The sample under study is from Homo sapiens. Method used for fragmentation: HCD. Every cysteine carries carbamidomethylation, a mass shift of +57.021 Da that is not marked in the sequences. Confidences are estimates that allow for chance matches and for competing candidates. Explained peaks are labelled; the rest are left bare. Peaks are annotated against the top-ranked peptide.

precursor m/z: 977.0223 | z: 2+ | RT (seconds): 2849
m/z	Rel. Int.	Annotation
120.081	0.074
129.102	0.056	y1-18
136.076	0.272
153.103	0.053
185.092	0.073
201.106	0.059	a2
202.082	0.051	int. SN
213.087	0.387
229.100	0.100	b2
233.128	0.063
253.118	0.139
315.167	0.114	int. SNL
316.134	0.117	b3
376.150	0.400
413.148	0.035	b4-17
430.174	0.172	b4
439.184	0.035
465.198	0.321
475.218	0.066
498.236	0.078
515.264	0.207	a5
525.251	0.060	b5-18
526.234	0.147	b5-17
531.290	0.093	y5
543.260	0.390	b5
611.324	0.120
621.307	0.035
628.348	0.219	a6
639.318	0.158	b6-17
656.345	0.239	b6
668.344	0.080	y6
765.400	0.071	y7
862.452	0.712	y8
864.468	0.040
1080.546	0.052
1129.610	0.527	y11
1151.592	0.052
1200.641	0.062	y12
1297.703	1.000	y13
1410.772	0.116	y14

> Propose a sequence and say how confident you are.
PMSNLLPAPGLPPHGQQAK (confidence 0.99)

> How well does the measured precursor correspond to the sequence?
We calculate m/z 977.0224, so the error is -0.1 ppm.